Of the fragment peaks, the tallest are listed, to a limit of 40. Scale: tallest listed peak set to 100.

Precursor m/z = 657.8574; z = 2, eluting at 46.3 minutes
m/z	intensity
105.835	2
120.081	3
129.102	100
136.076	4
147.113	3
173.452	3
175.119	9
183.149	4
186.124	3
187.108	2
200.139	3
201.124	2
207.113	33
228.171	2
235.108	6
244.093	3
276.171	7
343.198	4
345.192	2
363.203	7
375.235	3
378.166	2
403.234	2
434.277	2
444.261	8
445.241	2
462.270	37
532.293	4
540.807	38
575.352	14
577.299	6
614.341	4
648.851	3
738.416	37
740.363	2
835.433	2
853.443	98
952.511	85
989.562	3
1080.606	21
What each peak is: 175.119 -> y1 +R | 375.235 -> y3 +SI | 575.352 -> y5 +IS | 738.416 -> y6 +Y | 952.511 -> y8 +VD | 1080.606 -> y9 +K | 540.807 -> y9²⁺ | 614.341 -> y10²⁺ +F | 235.108 -> b2 +SF | 363.203 -> b3 +K | 462.270 -> b4 +V | 577.299 -> b5 +D | 740.363 -> b6 +Y | 853.443 -> b7 +I | 532.293 -> y9-NH3²⁺ | 345.192 -> b3-H2O | 444.261 -> b4-H2O | 445.241 -> b4-NH3 | 835.433 -> b7-H2O | 207.113 -> a2 | 434.277 -> a4 | 648.851 -> prec-H2O²⁺ | 201.124 -> int. IS | 228.171 -> int. KV | 276.171 -> int. FK | 343.198 -> int. KVD | 378.166 -> int. VDY | 120.081 -> imm F | 136.076 -> imm Y
Proposed peptides:
1. SFKVDYISSIR: 0.99
PTMs: none | Monoisotopic mass: 1313.6980 Da | Error: +1.7 ppm | Cleavages seen: 9 of 10 | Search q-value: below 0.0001 | Organism: Sulfurospirillum multivorans

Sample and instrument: Species listed for the study: Sulfurospirillum multivorans and Sulfurospirillum cavolei NBRC 109482. Proteomics of Sulfurospirillum multivorans and Sulfurospirillum cavolei to study fermentative hydrogen production. Cells were grown on pyruvate alone (fermentation) or pyruvate with fumarate as electron acceptor (respiration), and their proteomes were compared to identify the hydrogenase and enzymes involved in fermentation. Sample details: material: cells; extract: crude extract, short SDS gel cleanup. Protease for the digest: trypsin. Which instrument and fragmentation? Orbitrap Fusion and HCD.